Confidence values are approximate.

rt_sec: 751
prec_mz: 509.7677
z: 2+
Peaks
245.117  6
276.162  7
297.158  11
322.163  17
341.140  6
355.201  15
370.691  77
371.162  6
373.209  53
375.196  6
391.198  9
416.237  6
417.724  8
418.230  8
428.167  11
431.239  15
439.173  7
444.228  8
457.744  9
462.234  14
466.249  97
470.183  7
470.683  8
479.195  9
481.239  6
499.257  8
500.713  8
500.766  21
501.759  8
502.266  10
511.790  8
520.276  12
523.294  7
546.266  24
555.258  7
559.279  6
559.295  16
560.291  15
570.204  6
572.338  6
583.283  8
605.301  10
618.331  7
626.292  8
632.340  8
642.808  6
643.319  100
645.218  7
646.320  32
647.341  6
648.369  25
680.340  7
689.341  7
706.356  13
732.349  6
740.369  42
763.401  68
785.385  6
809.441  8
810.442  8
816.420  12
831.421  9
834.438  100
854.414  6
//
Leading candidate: SPADKFPEK [99%]
Monoisotopic mass: 1017.5131 Da | Mass error: +7.6 ppm | Share of listed intensity explained: 47% | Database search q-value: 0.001 | Protein: Neurofilament heavy polypeptide (NEFH, P12036) | Residues: 776-784 | Organism: Homo sapiens | Measured neutral mass: 1017.521 Da | Residues whose order the peaks leave open: P7-K9
Peak identities:
355.201: y3-H2O
371.162: b4
373.209: y3
391.198: int DKF
417.724: y7²⁺
457.744: y8-NH3²⁺
462.234: int ADKF
466.249: y8²⁺
481.239: b5-H2O
499.257: b5
500.766: precursor-H2O²⁺
502.266: y4-H2O
520.276: y4
646.320: b6
648.369: y5
763.401: y6
816.420: y7-H2O
834.438: y7
854.414: b8-H2O

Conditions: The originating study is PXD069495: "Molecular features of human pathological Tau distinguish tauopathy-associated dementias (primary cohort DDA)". Organism of origin: Homo sapiens. Experimental condition: material: cerebral cortex; clinical group: Alzheimer disease; extract: sarkosyl-insoluble fraction. The protein sample was treated with trypsin for digestion. Spectrometer: timsTOF Pro.